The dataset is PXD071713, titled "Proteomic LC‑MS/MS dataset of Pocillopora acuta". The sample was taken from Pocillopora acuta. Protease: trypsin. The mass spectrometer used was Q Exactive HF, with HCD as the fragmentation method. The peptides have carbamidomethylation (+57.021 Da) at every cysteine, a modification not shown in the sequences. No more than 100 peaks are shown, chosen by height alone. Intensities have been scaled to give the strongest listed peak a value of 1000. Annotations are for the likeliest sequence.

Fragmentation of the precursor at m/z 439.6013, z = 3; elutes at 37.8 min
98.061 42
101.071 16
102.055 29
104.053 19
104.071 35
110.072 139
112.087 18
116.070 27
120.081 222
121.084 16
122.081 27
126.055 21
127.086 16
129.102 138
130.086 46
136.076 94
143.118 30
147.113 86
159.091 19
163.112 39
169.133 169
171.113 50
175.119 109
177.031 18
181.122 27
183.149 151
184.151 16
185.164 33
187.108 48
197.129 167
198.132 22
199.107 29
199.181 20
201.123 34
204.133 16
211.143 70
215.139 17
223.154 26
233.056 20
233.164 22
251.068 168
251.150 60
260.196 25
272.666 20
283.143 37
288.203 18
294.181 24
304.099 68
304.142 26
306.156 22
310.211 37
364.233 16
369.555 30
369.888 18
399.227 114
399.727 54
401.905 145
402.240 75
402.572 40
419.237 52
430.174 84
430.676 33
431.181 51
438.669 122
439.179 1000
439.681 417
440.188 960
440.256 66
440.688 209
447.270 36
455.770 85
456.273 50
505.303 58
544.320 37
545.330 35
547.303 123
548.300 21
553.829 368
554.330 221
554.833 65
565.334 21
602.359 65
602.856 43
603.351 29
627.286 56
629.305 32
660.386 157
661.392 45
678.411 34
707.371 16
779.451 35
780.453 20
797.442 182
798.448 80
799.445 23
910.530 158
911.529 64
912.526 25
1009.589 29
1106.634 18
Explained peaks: y1 +R at 175.119; y2 +M at 306.156; y3 +L at 419.237; y4 +Q at 547.303; y5 +L at 660.386; y6 +H at 797.442; y6++ at 399.227; y7 +L at 910.530; y7++ at 455.770; y8 +V at 1009.589; y8++ at 505.303; y9 +P at 1106.634; y9++ at 553.829; y9+++ at 369.555; y10++ +P at 602.359; y10+++ at 401.905; b2 +LP at 211.143; a2 at 183.149; int(PPV) at 294.181; int(PVL) at 310.211; int(LHL) at 364.233; int(PVLH) at 447.270; int(PPVLH) at 544.320; immonium Q at 101.071; immonium M at 104.053; immonium H at 110.072; immonium R-NH3 at 112.087; a2 13C at 184.151; y9+++ 13C at 369.888; y6++ 13C at 399.727; y10+++ 13C at 402.240; y10+++ 13C2 at 402.572; y7++ 13C at 456.273; y9++ 13C at 554.330; y9++ 13C2 at 554.833; y10++ 13C at 602.856; y5 13C at 661.392; y6 13C at 798.448; y6 13C2 at 799.445; y7 13C at 911.529; y7 13C2 at 912.526
Peptide call: LPPVLHLQLMR
Probability: 0.99
Mods: none | Calculated mass: 1315.7798 Da | Precursor mass error: +1.7 ppm | Backbone bonds with an ion: 10 of 10 | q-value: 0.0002 | Observed mass: 1315.782 Da